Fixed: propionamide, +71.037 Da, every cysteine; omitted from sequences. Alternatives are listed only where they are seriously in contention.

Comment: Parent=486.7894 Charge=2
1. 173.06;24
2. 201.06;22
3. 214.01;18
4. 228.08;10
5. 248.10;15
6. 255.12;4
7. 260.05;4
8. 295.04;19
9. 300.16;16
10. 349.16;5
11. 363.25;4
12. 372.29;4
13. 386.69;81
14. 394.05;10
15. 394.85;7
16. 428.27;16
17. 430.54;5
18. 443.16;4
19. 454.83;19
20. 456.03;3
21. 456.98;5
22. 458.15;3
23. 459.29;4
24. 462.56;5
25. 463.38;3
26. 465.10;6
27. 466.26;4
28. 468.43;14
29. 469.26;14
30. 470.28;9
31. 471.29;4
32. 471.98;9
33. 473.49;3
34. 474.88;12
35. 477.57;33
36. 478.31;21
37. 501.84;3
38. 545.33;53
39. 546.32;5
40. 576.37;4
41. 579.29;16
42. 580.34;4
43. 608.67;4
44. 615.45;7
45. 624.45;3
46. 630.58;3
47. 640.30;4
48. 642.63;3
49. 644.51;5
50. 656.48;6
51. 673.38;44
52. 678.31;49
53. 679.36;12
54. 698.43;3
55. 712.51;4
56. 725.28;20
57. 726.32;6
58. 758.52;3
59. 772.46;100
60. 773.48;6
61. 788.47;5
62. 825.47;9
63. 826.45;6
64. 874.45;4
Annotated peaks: y2 +TK = 248.10; y3 +T = 349.16; y5 +PV = 545.33; y6 +Q = 673.38; y7 +V = 772.46; y7²⁺ = 386.69; b2 +SI = 201.06; b3 +V = 300.16; b4 +Q = 428.27; b6 +PV = 624.45; b7 +T = 725.28; b8 +T = 826.45; a2 = 173.06; precursor-H2O²⁺ = 477.57; y5 isotope = 546.32; b7 isotope = 726.32; y7 isotope = 773.48
Hits:
* SIVQPVTTK (confidence 99%)
Elemental formula: C43H77N11O14
Calculated monoisotopic mass: 971.5651 Da
Mass error: -0.9 ppm
Stretches of unproven order: S1-I2, P5-V6

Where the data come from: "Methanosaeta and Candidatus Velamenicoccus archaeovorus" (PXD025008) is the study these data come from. Differential ultracentrifugation (10 000 S and 100 S), protein extraction, SDS-PAGE with 10 slices per lane, in-gel trypsin digestion, C18 ZipTip cleanup, Easy-nLC II nano-HPLC with LTQ Orbitrap Velos MS/MS. Sample details: run type: fraction series; organism: Methanosaeta and Candidatus Velamenicoccus archaeovorus (enrichment culture); material: cells; medium: methanogenic medium with limonene as carbon source; fraction: gel slice 10. Proteolysis: trypsin. Fragmentation was carried out by CID, with LTQ Orbitrap Velos as the instrument. Expect fragment mass errors of up to 0.5 m/z.